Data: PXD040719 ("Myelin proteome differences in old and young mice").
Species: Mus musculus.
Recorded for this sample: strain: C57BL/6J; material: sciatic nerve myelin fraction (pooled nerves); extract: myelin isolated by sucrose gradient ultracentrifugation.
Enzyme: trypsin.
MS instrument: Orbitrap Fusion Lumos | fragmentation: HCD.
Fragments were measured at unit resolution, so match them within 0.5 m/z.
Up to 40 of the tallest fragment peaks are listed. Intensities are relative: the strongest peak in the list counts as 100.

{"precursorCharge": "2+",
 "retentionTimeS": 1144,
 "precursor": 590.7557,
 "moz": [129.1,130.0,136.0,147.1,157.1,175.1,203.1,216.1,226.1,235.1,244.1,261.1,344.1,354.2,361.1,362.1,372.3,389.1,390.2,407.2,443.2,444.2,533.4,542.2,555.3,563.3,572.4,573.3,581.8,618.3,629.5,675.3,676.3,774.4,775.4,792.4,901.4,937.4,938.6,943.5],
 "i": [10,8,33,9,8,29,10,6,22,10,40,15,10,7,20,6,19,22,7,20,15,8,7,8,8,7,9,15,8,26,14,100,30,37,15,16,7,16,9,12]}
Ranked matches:
  ENYVGPNCER	99%
Modified residues: none | Chemical formula: C48H73N15O18S | Intensity explained: 63% | Bond coverage: 5 of 9 | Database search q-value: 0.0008 | Neutral mass: 1179.497 Da
Assigned peaks: 175.1: y1 +R, 618.3: y5, 675.3: y6 +G, 774.4: y7 +V, 937.4: y8 +Y, 244.1: b2 +EN, 563.3: b5 +YVG, 157.1: y1-H2O, 226.1: b2-H2O, 216.1: a2, 389.1: b3-H2O or y3-H2O, 407.2: y3 or b3, 581.8: p-H2O++, 136.0: Y immonium, 676.3: y6 isotope, 775.4: y7 isotope, 938.6: y8 isotope